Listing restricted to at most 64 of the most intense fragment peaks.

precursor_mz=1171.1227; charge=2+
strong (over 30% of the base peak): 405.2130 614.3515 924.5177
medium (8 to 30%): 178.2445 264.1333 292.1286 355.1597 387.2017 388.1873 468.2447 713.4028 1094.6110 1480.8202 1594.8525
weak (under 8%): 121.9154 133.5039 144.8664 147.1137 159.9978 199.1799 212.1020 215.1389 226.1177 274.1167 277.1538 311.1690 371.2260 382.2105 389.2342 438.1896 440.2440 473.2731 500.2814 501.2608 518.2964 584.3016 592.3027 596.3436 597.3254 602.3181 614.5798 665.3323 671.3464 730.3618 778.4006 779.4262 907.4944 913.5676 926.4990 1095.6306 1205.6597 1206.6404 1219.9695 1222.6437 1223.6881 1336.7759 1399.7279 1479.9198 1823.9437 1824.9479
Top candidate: QYLITQN(deam)GSIQGLPNVPQELK
Confidence in the match: fair
Other contenders: QYLITQNGSIQ(deam)GLPNVPQELK, speculative
These differ only in where the modification sits.
Measured neutral mass: 2340.231 Da
Marked peaks, assuming the first: 147.1137 [y1] | 212.1020 [internal PN] | 215.1389 [internal IT] | 226.1177 [internal PQ] | 264.1333 [a2] | 274.1167 [b2-H2O] | 277.1538 [internal YL] | 292.1286 [b2] | 311.1690 [internal PNV] | 355.1597 [internal PQE] | 371.2260 [y3-H2O] | 382.2105 [internal GLPN] | 387.2017 [b3-H2O] | 388.1873 [b3-NH3] | 389.2342 [y3] | 405.2130 [b3] | 468.2447 [internal PQEL] | 500.2814 [b4-H2O] | 518.2964 [b4] | 596.3436 [y5-H2O] | 597.3254 [y5-NH3] | 602.3181 [b5-NH3] | 614.3515 [y5] | 907.4944 [y8-NH3] | 924.5177 [y8] | 1094.6110 [y10] | 1205.6597 [y11-NH3] | 1399.7279 [b13-H2O] | 1594.8525 [y15] | 1823.9437 [y17] | 1824.9479 [b17]

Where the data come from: Yeast (Saccharomyces cerevisiae) strains expressing HA-tagged Tom40 or a Tom40-18 variant were compared with a pdr5-deletion strain carrying the empty p426-ADH vector, four replicates each. The design likely probes proteins associated with the mitochondrial outer membrane translocase Tom40. Conditions of this sample: organism: Saccharomyces cerevisiae. Enzyme used for proteolysis: trypsin. Precursors were fragmented using HCD.